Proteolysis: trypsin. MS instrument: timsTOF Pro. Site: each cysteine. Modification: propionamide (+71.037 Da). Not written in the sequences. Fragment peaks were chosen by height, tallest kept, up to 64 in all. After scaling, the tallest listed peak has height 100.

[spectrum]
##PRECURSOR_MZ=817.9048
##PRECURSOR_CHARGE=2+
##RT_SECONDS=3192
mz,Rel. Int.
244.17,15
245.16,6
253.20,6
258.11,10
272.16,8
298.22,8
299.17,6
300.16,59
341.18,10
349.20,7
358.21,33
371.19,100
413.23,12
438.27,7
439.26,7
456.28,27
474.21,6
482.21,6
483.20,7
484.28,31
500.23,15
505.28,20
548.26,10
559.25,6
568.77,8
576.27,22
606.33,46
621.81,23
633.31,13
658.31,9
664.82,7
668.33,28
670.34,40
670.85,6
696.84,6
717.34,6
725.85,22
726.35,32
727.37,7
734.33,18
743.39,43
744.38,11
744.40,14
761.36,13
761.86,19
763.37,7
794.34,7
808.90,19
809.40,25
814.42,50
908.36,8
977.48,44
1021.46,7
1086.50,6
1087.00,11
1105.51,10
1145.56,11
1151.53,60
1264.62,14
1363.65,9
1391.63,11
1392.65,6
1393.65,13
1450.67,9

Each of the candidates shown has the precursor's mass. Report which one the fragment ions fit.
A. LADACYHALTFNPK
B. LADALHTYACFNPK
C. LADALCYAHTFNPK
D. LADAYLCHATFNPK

C, LADALCYAHTFNPK.

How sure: 99%
Explained peaks:
244.17: y(2)
258.11: internal ADA
272.16: a(3)
300.16: b(3)
341.18: y(3)-NH3
358.21: y(3)
371.19: b(4)
456.28: a(5)
474.21: internal DALC
484.28: b(5)
500.23: internal HTFN
505.28: y(4)
576.27: y(9)^2
606.33: y(5)
658.31: b(6)
668.33: y(11)^2
717.34: y(12)-NH3^2
725.85: y(12)^2
726.35: y(6)-NH3
743.39: y(6)
761.36: y(13)^2
761.86: y(13)^2 M+1
808.90: p-H2O^2
809.40: p-NH3^2
814.42: y(7)
977.48: y(8)
1151.53: y(9)
1264.62: y(10)
1363.65: a(12)
1391.63: b(12)
1450.67: y(12)